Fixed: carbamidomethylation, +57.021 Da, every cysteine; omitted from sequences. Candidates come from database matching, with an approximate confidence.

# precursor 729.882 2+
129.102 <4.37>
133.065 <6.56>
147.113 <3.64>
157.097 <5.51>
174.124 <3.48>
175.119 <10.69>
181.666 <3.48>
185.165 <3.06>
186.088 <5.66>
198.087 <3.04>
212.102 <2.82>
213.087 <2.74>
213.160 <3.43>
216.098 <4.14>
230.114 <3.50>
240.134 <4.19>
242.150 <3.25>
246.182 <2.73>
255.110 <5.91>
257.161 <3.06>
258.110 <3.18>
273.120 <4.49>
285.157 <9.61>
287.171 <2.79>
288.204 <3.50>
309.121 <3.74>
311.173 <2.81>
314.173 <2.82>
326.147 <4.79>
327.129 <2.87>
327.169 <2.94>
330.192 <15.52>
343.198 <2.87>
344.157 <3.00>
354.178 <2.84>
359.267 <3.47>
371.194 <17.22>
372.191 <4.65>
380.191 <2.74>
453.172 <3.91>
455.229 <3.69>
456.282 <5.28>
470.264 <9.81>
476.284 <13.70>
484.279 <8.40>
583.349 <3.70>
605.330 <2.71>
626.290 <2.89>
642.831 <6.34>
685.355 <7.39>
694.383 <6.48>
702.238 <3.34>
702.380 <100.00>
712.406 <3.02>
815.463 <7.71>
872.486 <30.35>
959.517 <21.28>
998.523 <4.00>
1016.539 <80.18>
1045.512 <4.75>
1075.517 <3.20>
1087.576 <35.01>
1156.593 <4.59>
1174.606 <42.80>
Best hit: VGQSAGSGIPESTLR, probability 0.99
Formula: C60H103N19O23 | Bonds covered: 12 of 14 | Protein: PPE family protein PPE52 (PPE52, I6X6H8) | Protein's organism: Mycobacterium tuberculosis | Residues whose order the peaks leave open: V1-G2, S12-T13
Matched peaks: 129.102 (a2), 157.097 (b2), 175.119 (y1), 186.088 (internal GQ), 198.087 (internal QS-H2O), 216.098 (internal QS), 255.110 (internal GQS-H2O), 257.161 (a3), 273.120 (internal GQS), 285.157 (b3), 288.204 (y2), 344.157 (internal GQSA), 354.178 (b4-H2O), 372.191 (b4), 476.284 (y4), 605.330 (y5), 626.290 (b8-H2O), 642.831 (y13-H2O++), 685.355 (y6-NH3), 702.380 (y6), 815.463 (y7), 872.486 (y8), 959.517 (y9), 998.523 (y10-H2O), 1016.539 (y10), 1087.576 (y11), 1156.593 (y12-H2O), 1174.606 (y12)

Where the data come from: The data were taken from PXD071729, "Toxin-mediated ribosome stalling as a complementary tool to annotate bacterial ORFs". The sample was obtained from Mycobacterium tuberculosis H37Rv. The digesting enzyme was trypsin. Spectra from Orbitrap Eclipse.